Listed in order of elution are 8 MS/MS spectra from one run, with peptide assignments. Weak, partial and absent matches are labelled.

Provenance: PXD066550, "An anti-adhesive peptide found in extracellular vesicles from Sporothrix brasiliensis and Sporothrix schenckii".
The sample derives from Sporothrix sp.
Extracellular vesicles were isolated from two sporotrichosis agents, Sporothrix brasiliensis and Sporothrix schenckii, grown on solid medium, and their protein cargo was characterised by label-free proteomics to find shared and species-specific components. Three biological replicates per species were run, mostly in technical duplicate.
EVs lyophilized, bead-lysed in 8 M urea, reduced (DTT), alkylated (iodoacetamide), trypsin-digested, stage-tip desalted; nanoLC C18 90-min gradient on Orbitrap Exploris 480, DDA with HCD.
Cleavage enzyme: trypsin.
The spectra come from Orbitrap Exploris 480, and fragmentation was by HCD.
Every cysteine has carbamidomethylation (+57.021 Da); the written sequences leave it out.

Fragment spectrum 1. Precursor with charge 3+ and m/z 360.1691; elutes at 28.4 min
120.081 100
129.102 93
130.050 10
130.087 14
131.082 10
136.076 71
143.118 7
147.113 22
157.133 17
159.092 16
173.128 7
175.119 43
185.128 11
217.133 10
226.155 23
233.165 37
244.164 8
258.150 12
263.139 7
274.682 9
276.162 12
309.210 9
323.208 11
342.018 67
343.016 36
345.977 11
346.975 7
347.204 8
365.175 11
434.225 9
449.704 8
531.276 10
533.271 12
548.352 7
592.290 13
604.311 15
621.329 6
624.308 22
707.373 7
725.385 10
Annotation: [(175.119, "y1 +R"), (276.162, "y2 +T"), (347.204, "y3 +A"), (592.290, "y5 +NM"), (365.175, "y6++ +H"), (449.704, "y7-NH3++"), (136.076, "immonium Y"), (159.092, "immonium W")]
Peptide candidates: {"YWHNMATR": "likely"}

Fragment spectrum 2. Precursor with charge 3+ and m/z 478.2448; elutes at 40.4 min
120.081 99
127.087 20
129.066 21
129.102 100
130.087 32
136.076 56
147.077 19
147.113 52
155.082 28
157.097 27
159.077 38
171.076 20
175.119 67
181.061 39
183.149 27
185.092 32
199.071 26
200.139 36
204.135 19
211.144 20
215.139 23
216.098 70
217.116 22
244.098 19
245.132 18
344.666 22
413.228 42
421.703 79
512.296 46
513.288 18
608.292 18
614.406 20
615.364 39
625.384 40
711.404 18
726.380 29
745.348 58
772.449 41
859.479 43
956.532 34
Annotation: no ion series assigned
Peptide candidates: unidentified

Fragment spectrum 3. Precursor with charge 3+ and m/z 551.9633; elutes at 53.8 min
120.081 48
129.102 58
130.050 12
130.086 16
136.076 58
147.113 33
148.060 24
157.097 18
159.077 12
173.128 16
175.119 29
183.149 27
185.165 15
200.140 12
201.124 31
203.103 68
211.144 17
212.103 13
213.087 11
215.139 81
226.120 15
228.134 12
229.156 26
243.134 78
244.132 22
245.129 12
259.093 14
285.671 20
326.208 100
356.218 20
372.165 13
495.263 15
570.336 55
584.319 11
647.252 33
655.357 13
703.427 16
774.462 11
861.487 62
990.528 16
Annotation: [(175.119, "y1 +R"), (570.336, "y6"), (285.671, "y6++"), (372.165, "b3 +AHY"), (584.319, "b5 +VL"), (655.357, "b6 +A"), (136.076, "immonium Y")]
Peptide candidates: {"AHYVLAASGVDPGAAVR": "likely"}

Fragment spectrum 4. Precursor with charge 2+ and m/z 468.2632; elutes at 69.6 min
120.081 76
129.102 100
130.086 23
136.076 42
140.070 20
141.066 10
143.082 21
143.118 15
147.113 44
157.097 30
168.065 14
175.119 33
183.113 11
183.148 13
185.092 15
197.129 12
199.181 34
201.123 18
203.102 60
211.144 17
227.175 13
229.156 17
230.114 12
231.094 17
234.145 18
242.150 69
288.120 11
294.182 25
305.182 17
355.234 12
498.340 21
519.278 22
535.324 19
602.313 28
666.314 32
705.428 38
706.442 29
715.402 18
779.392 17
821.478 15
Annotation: [(147.113, "y1 +K"), (294.182, "y2 +F"), (535.324, "y5 +AGL"), (705.428, "y7 +GI"), (231.094, "b2 +TE"), (288.120, "b3 +G"), (129.102, "y1-H2O"), (130.086, "y1-NH3"), (203.102, "a2"), (242.150, "int. GIA"), (355.234, "int. IAGL"), (120.081, "immonium F")]
Peptide candidates: {"TEGIAGLFK": "very likely"}
Precursor error: -0.6 ppm; Residues the ladder does not order: T1-E2, A5-L7

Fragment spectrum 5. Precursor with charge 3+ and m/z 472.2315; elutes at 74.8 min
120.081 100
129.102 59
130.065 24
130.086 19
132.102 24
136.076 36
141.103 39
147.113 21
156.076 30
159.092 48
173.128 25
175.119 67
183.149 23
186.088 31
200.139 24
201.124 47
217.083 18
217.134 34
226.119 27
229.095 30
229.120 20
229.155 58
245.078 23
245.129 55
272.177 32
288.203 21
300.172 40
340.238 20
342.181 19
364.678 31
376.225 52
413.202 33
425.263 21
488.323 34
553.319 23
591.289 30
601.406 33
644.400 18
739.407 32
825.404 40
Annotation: [(175.119, "y1 +R"), (591.289, "y4 +WET"), (364.678, "y5++ +H"), (825.404, "y6 +P"), (413.202, "y6++"), (120.081, "immonium F"), (159.092, "immonium W")]
Peptide candidates: {"VDLFDPHWETR": "likely"}

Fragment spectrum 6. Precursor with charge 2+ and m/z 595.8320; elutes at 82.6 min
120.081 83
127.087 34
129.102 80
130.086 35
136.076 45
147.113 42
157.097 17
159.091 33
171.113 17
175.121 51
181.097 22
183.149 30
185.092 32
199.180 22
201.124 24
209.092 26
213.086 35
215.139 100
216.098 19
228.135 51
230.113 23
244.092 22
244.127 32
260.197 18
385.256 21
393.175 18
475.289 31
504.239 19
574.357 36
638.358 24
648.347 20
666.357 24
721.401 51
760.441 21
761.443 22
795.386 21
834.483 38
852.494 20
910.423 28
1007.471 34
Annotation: [(175.121, "y1 +R"), (721.401, "y7"), (834.483, "y8 +L"), (244.092, "b2 +QD"), (216.098, "a2"), (120.081, "immonium F")]
Peptide candidates: {"QDILGSIAFAR": "likely"}

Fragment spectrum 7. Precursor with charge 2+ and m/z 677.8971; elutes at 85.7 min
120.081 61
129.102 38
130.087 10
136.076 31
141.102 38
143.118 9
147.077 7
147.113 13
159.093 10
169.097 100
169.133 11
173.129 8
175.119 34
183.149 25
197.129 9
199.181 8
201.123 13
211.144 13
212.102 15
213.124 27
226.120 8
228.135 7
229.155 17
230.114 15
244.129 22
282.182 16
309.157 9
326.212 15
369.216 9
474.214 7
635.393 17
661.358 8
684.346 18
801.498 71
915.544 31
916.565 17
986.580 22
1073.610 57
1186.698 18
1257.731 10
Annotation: no ion series assigned
Peptide candidates: unassigned

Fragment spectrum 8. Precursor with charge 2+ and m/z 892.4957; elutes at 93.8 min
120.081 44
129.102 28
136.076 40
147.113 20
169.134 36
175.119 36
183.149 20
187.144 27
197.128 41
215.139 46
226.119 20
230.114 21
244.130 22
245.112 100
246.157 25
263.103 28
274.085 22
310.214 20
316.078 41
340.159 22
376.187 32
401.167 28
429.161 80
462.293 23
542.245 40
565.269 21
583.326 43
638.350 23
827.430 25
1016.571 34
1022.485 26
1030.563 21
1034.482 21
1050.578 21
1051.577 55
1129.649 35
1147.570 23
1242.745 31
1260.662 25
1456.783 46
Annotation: [(175.119, "y1 +R"), (1034.482, "y8"), (1147.570, "y9 +L"), (1260.662, "y10 +L"), (1456.783, "y12 +PV"), (215.139, "b2 +TL"), (197.128, "b2-H2O"), (310.214, "b3-H2O"), (187.144, "a2")]
Peptide candidates: {"TLIPVLLNDTIWETR": "toss-up", "TLIPVILNDTIWETR": "toss-up"}